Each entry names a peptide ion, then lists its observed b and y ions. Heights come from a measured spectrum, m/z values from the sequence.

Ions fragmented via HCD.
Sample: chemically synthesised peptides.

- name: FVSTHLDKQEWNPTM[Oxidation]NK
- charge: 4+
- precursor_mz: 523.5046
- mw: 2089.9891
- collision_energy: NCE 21
Peak m/z	Abundance	label
147.113	2	y1
247.144	15	b2
303.649	7	y5^2
360.671	1	y6^2
457.895	3	b11^3
495.909	8	b12^3
552.931	3	y13^3
606.292	20	y5
615.625	100	y15^3
648.648	16	y16^3
686.338	4	b11^2
703.822	3	y11^2
720.334	3	y6
743.360	3	b12^2
760.364	3	y12^2

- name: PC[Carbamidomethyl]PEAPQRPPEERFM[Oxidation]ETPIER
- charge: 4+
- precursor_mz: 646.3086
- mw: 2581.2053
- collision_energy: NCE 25
Peak m/z	Abundance	label
175.119	2	y1
258.091	37	b2
446.216	1	y7^2
468.721	1	b8^2
484.186	1	b4
662.322	4	y10^2
676.670	4	y16^3
700.349	5	y17^3
743.364	2	y18^3
775.715	100	y19^3
803.372	1	b20^3
823.896	1	y13^2
829.058	8	y20^3

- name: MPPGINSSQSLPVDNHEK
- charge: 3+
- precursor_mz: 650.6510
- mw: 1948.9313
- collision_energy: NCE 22
Peak m/z	Abundance	label
147.113	1	y1
229.101	19	b2
419.706	42	y7^2
476.248	2	y8^2
496.259	4	b5
519.764	1	y9^2
527.257	2	y4
610.302	3	b6
627.310	2	y11^2
642.284	5	y5
697.334	2	b7
727.847	2	y13^2
741.353	4	y6
784.366	5	b8
784.389	5	y14^2
812.900	5	y15^2
837.899	1	b16^2
838.405	89	y7
861.426	100	y16^2
902.420	2	b17^2
909.953	18	y17^2
912.424	5	b9
951.489	1	y8
999.456	18	b10
1038.521	5	y9
1112.541	9	b11

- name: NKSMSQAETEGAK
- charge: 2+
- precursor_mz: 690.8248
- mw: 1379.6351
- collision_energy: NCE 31
Peak m/z	Abundance	label
147.113	32	y1
243.145	31	b2
275.171	14	y3
330.177	21	b3
461.218	14	b4
505.262	13	y5
633.803	29	y12^2
634.304	18	y6
705.341	23	y7
747.345	4	b7
833.400	10	y8
920.432	41	y9
1051.472	41	y10
1138.505	100	y11
1234.537	5	b12

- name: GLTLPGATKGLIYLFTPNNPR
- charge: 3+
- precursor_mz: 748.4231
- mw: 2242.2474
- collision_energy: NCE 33
Peak m/z	Abundance	label
171.113	26	b2
175.119	5	y1
272.160	82	b3
299.159	16	y5^2
349.683	6	y6^2
385.245	5	b4
386.215	3	y3
482.297	2	b5
500.258	6	y4
505.306	1	b11^2
597.310	100	y5
610.356	1	b7
643.379	2	b13^2
698.358	61	y6
766.933	3	y13^2
817.457	2	y14^2
839.499	2	b9
845.426	96	y7
881.486	3	y16^2
896.520	6	b10
930.012	45	y17^2
958.510	35	y8
1009.604	12	b11
1121.574	47	y9
1234.658	23	y10
1285.751	5	b13
1347.742	7	y11
1398.836	2	b14
1404.763	30	y12
1532.858	4	y13
1633.906	2	y14

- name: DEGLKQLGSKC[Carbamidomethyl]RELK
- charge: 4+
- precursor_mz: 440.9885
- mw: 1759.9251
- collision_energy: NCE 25
Peak m/z	Abundance	label
147.113	2	y1
245.077	14	b2
260.197	4	y2
302.098	3	b3
326.511	1	y8^3
336.172	1	b6^2
353.189	1	y5^2
364.206	1	y9^3
406.892	1	y10^3
415.182	1	b4
421.224	2	b8^2
449.591	7	y11^3
460.753	3	y7^2
487.285	3	y12^3
489.263	19	y8^2
501.252	3	b13^3
506.292	100	y13^3
538.947	1	b14^3
545.805	9	y9^2
549.307	7	y14^3
609.835	4	y10^2
671.336	4	b6
673.882	3	y11^2
705.371	1	y5

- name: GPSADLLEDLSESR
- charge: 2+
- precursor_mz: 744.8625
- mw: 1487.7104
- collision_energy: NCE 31
Peak m/z	Abundance	label
155.081	21	b2
175.119	6	y1
242.114	24	b3
262.151	21	y2
313.151	8	b4
391.194	7	y3
428.178	25	b5
478.226	21	y4
541.262	13	b6
591.310	36	y5
654.346	8	b7
706.337	41	y6
716.352	8	y13^2
783.388	3	b8
835.379	91	y7
898.415	3	b9
948.463	100	y8
1061.547	51	y9
1176.574	56	y10
1247.611	24	y11
1334.643	29	y12

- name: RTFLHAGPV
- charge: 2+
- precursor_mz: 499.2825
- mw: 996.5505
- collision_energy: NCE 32
Peak m/z	Abundance	label
118.086	1	y1
215.139	100	y2
258.156	1	b2
272.160	28	y3
328.187	65	b5^2
343.198	5	y4
363.706	19	b6^2
392.217	43	b7^2
405.224	5	b3
440.743	7	b8^2
480.257	6	y5
518.309	50	b4
593.341	1	y6
655.367	45	b5
726.405	28	b6
740.409	1	y7
783.426	44	b7
841.457	1	y8

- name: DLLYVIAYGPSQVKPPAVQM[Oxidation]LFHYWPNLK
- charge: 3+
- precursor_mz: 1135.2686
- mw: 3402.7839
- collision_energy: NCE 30
Peak m/z	Abundance	label
147.113	6	y1
229.118	40	b2
342.202	100	b3
471.293	48	y4
505.266	68	b4
604.334	69	b5
657.372	25	y5
717.418	24	b6
788.455	26	b7
820.435	14	y6
928.979	26	y15^2
951.519	12	b8
957.494	12	y7
993.027	18	y16^2
1008.540	9	b9
1042.561	10	y17^2
1198.633	37	y20^2
1227.144	78	y21^2
1308.675	43	y22^2
1344.194	50	y23^2
1364.682	8	y10
1450.270	20	y25^2
1531.802	10	y26^2
1856.952	16	y15

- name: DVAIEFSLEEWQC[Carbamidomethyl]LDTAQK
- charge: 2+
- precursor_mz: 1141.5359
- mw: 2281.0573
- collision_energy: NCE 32
Peak m/z	Abundance	label
215.103	43	b2
286.140	100	b3
346.208	10	y3
399.224	13	b4
447.256	27	y4
528.266	11	b5
562.283	15	y5
675.367	9	y6
835.398	29	y7
1149.536	37	y9
1278.578	14	y10
1407.621	31	y11
1607.705	21	b13
1607.737	21	y13

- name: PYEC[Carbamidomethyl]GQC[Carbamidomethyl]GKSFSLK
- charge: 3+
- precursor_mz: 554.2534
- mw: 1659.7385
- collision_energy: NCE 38
Peak m/z	Abundance	label
147.113	100	y1
260.197	34	y2
261.123	63	b2
347.229	40	y3
355.216	1	y6^2
383.727	2	y7^2
390.166	35	b3
463.742	12	y8^2
494.297	21	y4
527.771	2	y9^2
550.197	15	b4
556.282	13	y10^2
581.329	58	y5
584.232	5	b10^2
607.218	9	b5
636.297	41	y11^2
700.818	14	y12^2
709.424	11	y6
735.277	10	b6
766.446	41	y7
782.350	12	y13^2
895.307	2	b7
926.476	44	y8
952.329	3	b8
1054.535	3	y9
1080.424	2	b9
1111.556	25	y10
1271.587	13	y11

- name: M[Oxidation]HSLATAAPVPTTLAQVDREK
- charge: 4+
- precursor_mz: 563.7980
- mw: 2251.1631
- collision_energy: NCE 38
Peak m/z	Abundance	label
147.113	8	y1
216.632	1	y3^2
285.102	17	b2
329.155	3	b6^2
364.673	7	b7^2
372.134	11	b3
400.192	2	b8^2
419.898	6	y11^3
423.227	3	y7^2
432.257	13	y3
479.769	3	y8^2
485.218	9	b4
530.293	11	y9^2
547.283	10	y4
556.255	17	b5
580.817	11	y10^2
629.344	100	y11^2
646.352	17	y5
657.302	13	b6
678.878	5	y12^2
727.404	9	y13^2
728.340	18	b7
762.923	2	y14^2
774.410	18	y6
799.377	16	b8
845.448	28	y7
958.532	12	y8
1059.579	17	y9
1160.627	9	y10
1257.680	28	y11

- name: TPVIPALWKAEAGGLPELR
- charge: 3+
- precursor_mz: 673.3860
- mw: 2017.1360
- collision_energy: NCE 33
Peak m/z	Abundance	label
175.119	18	y1
199.108	6	b2
257.653	6	y4^2
288.203	15	y2
298.176	3	b3
514.298	25	y4
570.822	6	y11^2
627.382	3	y5
663.862	10	y12^2
684.404	6	y6
720.404	9	y13^2
741.425	16	y7
755.922	10	y14^2
804.449	100	y15^2
812.462	16	y8
941.505	16	y9
1012.542	23	y10
1140.637	14	y11
1326.716	6	y12
1607.890	3	y15

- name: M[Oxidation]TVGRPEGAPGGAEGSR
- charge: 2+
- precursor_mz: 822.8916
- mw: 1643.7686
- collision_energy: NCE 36
Peak m/z	Abundance	label
175.119	21	y1
249.090	8	b2
319.172	40	y3
542.755	12	y12^2
561.281	5	b5
576.274	4	y6
649.316	6	y14^2
698.850	25	y15^2
730.348	34	y8
749.374	20	y16^2
787.377	4	b7
801.385	11	y9
858.406	36	y10
915.435	7	b9
1084.502	100	y12
1396.693	4	y15